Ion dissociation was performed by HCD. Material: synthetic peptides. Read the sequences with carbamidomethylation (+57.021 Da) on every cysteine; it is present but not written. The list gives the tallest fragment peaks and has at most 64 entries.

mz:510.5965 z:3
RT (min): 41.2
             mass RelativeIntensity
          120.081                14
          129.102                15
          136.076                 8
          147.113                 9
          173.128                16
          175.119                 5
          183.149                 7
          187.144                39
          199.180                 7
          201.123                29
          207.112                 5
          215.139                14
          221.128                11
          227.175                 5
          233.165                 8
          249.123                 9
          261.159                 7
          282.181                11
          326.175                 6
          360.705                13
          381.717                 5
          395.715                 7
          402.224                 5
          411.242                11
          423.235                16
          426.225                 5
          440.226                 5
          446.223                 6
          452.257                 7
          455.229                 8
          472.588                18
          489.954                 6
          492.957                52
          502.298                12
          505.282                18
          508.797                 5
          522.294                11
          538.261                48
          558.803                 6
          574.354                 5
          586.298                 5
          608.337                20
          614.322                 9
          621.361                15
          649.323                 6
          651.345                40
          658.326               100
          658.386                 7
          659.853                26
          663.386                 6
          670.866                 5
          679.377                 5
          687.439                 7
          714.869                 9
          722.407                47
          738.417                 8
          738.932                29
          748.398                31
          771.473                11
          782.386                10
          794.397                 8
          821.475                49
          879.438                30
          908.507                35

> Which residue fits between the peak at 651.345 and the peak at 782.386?
That is a gap of 131.041, so it matches methionine (M) (residue mass 131.040).

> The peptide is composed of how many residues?
12 residues.

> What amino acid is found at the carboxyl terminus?
Arginine (R)

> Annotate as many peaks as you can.
ion	m/z
y1 +R	175.119
y3 +TF	423.235
y4 +D	538.261
y5 +L	651.345
y5^2	326.175
y6 +M	782.386
y10^2	658.326
y11^2 +L	714.869
b2 +TL	215.139
b5 +YRD	649.323
b6 +V	748.398
b7 +M	879.438
b7^2	440.226
a2	187.144
imm F	120.081
imm Y	136.076

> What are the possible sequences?
TLYRDVMLDTFR
Probability correct: 0.99

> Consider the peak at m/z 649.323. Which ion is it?
The signal at m/z 649.323 is annotated b5: the first 5 residues (TLYRD), charge 1+.

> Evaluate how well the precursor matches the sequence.
Referenced to the computed m/z of 510.5975, the error is -2.0 ppm.

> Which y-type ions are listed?
y1, y3, y4, y5, y6, y10 and y11.

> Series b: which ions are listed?
b2, b5, b6 and b7.